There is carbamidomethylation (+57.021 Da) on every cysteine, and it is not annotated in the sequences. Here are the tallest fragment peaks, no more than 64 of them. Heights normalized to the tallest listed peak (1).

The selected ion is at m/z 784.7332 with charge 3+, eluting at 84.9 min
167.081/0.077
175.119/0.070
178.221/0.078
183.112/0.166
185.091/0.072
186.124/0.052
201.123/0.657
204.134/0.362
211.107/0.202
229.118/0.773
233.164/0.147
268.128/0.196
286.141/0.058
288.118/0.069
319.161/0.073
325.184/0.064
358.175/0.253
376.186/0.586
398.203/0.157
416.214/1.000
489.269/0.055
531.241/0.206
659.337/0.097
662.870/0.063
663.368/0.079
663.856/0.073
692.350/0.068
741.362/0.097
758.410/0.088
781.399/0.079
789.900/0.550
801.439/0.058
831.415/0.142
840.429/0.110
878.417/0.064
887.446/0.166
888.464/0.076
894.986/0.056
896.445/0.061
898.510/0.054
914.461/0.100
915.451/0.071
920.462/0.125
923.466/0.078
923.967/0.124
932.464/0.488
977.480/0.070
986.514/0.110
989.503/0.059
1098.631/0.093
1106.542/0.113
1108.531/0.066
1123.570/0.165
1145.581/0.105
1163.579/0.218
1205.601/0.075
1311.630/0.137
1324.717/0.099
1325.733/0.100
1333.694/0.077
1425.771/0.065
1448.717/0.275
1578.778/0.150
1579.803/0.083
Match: EVFLPSTPGLGMHVEVKDPDGK
Chance of being right: 99%
Formula: C105H166N26O33S | Precursor mass error: -2.3 ppm | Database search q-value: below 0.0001 | Source protein: Transmembrane emp24 domain-containing protein 4 (TMED4, Q7Z7H5) | Position in protein: 66-87 | Taxon: Homo sapiens | Measured neutral mass: 2351.178 Da
Ion assignments:
167.081/0.077 "int. PS-H2O"
175.119/0.070 "none"
178.221/0.078 "none"
183.112/0.166 "none"
185.091/0.072 "int. PS"
186.124/0.052 "y2-H2O"
201.123/0.657 "a2"
204.134/0.362 "y2"
211.107/0.202 "b2-H2O"
229.118/0.773 "b2"
233.164/0.147 "none"
268.128/0.196 "int. PST-H2O"
286.141/0.058 "int. PST"
288.118/0.069 "none"
319.161/0.073 "y3"
325.184/0.064 "int. PGLG"
358.175/0.253 "b3-H2O"
376.186/0.586 "b3"
398.203/0.157 "y4-H2O"
416.214/1.000 "y4"
489.269/0.055 "b4"
531.241/0.206 "y5"
659.337/0.097 "y6"
662.870/0.063 "none"
663.368/0.079 "none"
663.856/0.073 "none"
692.350/0.068 "none"
741.362/0.097 "none"
758.410/0.088 "y7"
781.399/0.079 "none"
789.900/0.550 "y15^2"
801.439/0.058 "none"
831.415/0.142 "y16-H2O^2"
840.429/0.110 "y16^2"
878.417/0.064 "none"
887.446/0.166 "y8"
888.464/0.076 "none"
894.986/0.056 "none"
896.445/0.061 "none"
898.510/0.054 "none"
914.461/0.100 "none"
915.451/0.071 "none"
920.462/0.125 "none"
923.466/0.078 "y18-H2O^2"
923.967/0.124 "y18-H2O^2 isotope"
932.464/0.488 "y18^2"
977.480/0.070 "none"
986.514/0.110 "y9"
989.503/0.059 "none"
1098.631/0.093 "none"
1106.542/0.113 "y10-NH3"
1108.531/0.066 "none"
1123.570/0.165 "y10"
1145.581/0.105 "none"
1163.579/0.218 "none"
1205.601/0.075 "none"
1311.630/0.137 "y12"
1324.717/0.099 "none"
1325.733/0.100 "none"
1333.694/0.077 "none"
1425.771/0.065 "none"
1448.717/0.275 "none"
1578.778/0.150 "y15"
1579.803/0.083 "none"

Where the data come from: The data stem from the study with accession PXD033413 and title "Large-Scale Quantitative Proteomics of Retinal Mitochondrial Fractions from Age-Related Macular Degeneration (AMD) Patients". Sampled organism(s): Homo sapiens. Digestion: trypsin. MS/MS acquired on Orbitrap Fusion Lumos.